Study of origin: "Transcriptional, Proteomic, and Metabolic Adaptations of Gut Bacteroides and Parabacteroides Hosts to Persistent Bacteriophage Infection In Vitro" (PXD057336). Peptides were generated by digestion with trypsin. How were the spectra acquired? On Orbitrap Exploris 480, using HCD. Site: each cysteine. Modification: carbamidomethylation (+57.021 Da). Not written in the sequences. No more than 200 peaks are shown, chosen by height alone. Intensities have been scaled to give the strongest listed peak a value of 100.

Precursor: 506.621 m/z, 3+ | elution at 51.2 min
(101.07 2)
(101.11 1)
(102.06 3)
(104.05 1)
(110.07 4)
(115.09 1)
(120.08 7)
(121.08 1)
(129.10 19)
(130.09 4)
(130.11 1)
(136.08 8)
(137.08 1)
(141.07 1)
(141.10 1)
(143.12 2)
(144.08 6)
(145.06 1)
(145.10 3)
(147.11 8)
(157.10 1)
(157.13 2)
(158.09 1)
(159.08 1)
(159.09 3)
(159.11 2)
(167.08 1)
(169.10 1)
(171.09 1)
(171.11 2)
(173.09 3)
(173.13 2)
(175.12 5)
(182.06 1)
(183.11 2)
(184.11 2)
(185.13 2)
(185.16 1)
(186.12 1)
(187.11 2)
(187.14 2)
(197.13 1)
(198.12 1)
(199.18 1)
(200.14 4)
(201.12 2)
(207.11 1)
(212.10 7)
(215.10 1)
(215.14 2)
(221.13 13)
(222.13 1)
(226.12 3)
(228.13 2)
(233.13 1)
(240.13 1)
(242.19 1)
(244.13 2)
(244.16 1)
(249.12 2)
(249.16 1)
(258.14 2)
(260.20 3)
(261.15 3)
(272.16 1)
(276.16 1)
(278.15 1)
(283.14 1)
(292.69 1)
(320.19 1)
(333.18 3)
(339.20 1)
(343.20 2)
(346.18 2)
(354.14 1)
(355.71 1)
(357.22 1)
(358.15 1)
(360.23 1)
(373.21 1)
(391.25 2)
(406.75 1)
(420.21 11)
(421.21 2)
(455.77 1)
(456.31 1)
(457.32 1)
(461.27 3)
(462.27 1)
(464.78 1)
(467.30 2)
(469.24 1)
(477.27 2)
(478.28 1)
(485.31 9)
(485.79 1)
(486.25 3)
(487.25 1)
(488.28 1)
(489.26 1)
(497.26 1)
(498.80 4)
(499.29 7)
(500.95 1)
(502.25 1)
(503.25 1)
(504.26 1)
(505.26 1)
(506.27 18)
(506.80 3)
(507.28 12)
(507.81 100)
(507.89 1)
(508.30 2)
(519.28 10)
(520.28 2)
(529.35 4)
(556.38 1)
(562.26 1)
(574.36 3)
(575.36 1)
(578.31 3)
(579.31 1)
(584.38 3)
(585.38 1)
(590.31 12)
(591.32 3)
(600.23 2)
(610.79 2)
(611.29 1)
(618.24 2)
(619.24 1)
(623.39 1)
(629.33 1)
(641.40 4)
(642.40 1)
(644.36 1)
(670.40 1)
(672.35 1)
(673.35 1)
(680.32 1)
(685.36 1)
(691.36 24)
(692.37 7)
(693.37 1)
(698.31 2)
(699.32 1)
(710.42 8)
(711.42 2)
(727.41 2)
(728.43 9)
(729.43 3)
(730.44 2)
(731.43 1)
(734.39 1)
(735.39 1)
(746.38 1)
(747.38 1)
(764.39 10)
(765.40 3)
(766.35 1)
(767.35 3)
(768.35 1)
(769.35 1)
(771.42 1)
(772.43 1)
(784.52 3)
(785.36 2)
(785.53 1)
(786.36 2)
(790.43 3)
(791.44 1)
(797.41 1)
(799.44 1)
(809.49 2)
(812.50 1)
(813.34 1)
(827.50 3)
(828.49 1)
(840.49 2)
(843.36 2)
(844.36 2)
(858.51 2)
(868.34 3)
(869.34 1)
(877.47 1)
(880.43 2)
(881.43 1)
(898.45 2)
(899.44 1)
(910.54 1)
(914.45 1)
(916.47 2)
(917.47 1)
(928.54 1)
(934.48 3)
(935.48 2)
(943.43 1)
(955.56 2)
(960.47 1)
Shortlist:
- KLGSVVGSVTAVSGEK	0.99
Mods: none | Elemental formula: C65H116N18O23 | Theoretical neutral mass: 1516.8461 Da | Bond coverage: 11 of 15 | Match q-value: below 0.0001 | Order taken from the database: K1-L2, G3-V5, G14-E15
Labelled peaks:
147.11 y(1)
333.18 y(3)
420.21 y(4)
519.28 y(5)
590.31 y(6)
691.36 y(7)
346.18 y(7) 2+
790.43 y(8)
877.47 y(9)
934.48 y(10)
242.19 b(2)
485.31 b(5)
584.38 b(6)
292.69 b(6) 2+
641.40 b(7)
728.43 b(8)
827.50 b(9)
928.54 b(10)
464.78 b(10) 2+
129.10 y(1)-H2O
130.09 y(1)-NH3
258.14 y(2)-H2O
502.25 y(5)-NH3
673.35 y(7)-H2O
916.47 y(10)-H2O
141.10 b(3)-H2O 2+
467.30 b(5)-H2O
623.39 b(7)-H2O
710.42 b(8)-H2O
355.71 b(8)-H2O 2+
809.49 b(9)-H2O
910.54 b(10)-H2O
455.77 b(10)-H2O 2+
101.11 a(1)
500.95 precursor-NH3 3+
226.12 internal-GSV-H2O
244.13 internal-GSV
343.20 internal-GSVV
357.22 internal-LGSV
102.06 E immonium
130.11 y(1)-H2O iso1
421.21 y(4) iso1
520.28 y(5) iso1
585.38 b(6) iso1
591.32 y(6) iso1
642.40 b(7) iso1
692.37 y(7) iso1
693.37 y(7) iso2
711.42 b(8)-H2O iso1
729.43 b(8) iso1
791.44 y(8) iso1
917.47 y(10)-H2O iso1
935.48 y(10) iso1
Probably mixed in: ESHYTPAGVLTVNK, 3+, precursor 505.93. Ions: y(2) 261.15, b(3) 354.14, y(4) 461.27, y(5) 574.36, y(7) 730.44, b(8) 843.36